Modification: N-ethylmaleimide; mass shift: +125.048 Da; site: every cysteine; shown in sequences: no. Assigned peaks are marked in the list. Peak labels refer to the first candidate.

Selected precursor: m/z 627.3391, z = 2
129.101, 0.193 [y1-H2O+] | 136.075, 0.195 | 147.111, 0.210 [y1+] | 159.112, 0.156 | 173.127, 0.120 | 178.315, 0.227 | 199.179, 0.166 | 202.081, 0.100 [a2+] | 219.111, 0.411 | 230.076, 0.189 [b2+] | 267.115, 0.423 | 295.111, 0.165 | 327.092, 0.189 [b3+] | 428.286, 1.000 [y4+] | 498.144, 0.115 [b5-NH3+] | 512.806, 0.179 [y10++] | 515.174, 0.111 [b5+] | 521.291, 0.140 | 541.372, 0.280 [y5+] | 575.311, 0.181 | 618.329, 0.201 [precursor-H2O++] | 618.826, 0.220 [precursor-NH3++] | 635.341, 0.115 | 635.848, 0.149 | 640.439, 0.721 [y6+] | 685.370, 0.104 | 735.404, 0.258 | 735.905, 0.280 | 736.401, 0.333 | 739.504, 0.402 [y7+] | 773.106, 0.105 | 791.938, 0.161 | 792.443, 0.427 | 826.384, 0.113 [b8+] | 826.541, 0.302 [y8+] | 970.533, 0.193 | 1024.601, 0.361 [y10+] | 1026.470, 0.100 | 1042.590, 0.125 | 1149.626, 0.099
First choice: NDD(-h2o)TSVVLPALK
Match probability: 80%
Could also be: NDDT(-h2o)SVVLPALK, 10%
Neutral mass: 1252.664 Da

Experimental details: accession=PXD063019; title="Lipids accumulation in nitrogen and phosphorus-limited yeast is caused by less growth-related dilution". Species listed for the study: Yarrowia lipolytica and Rhodotorula toruloides. Sample conditions: strain: IFO0880; material: cells; method: label-free data-dependent acquisition, Orbitrap Fusion Lumos. The enzyme used for digestion was trypsin. Acquired with HCD fragmentation.